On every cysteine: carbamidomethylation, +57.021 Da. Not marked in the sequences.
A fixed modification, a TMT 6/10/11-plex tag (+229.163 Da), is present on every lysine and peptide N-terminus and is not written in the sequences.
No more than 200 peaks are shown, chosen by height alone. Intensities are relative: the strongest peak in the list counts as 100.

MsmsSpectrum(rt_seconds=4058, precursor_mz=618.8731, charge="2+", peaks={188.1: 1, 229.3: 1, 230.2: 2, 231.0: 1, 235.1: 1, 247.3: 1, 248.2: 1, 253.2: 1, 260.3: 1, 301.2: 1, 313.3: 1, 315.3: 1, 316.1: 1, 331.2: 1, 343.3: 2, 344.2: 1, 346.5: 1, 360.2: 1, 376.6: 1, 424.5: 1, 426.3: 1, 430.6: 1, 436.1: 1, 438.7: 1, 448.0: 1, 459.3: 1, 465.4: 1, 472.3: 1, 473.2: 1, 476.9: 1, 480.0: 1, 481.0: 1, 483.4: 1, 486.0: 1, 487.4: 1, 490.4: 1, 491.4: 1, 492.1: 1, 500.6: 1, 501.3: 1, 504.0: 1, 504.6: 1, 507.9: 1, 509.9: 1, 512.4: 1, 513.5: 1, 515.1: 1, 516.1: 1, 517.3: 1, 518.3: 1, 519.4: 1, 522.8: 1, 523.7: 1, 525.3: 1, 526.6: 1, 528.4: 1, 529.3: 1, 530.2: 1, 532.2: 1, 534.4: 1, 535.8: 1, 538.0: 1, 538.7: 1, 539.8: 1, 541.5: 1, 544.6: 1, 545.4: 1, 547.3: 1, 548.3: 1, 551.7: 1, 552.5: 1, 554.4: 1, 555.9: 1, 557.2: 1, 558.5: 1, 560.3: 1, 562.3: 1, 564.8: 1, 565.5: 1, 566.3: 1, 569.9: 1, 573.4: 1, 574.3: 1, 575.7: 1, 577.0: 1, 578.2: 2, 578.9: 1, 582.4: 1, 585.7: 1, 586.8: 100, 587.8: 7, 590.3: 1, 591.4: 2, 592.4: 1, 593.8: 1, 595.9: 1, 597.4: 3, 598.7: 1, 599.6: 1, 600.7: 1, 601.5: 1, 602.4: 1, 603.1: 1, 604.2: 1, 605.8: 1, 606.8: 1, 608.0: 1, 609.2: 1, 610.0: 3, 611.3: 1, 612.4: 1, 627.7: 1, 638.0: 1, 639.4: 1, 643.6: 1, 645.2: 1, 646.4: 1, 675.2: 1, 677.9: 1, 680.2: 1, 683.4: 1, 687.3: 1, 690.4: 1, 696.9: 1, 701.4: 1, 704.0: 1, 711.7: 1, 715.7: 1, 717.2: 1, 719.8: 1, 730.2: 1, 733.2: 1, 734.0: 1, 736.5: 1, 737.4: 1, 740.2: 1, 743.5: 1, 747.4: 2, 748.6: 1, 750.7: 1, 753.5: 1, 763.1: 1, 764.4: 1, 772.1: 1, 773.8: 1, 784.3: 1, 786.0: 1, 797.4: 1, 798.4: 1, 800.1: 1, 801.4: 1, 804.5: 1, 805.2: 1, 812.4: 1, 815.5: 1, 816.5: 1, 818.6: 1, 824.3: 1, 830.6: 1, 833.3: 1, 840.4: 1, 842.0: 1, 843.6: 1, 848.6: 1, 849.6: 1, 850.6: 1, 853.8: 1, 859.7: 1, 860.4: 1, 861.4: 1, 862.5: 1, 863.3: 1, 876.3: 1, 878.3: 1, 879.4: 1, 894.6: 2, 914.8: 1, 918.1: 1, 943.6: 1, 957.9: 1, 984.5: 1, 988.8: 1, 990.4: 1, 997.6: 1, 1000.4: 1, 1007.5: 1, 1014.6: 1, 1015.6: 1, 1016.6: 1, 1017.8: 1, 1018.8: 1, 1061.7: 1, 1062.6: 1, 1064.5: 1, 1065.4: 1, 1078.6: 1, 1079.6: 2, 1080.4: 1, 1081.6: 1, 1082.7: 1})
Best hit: LM(ox)GVTNK
Est. probability: 90%
PTMs: oxidation on M2
Molecular formula: C48[13C]8H99N11[15N]2O15S
Calculated monoisotopic mass: 1235.7313 Da
Intensity explained: 2%
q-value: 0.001
Observed mass: 1235.732 Da
Fragment matches: 610.0 p-H2O(2+)

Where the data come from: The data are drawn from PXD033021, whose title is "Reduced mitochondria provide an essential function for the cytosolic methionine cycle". Organism: Paratrimastix pyriformis. Recorded for this sample: material: cells; tmt channels: differential centrifugation subcellular fractions (LOPIT). Peptides were generated by digestion with trypsin. MS/MS on Orbitrap Fusion, fragmentation by CID. Fragments were measured at unit resolution, so match them within 0.5 m/z.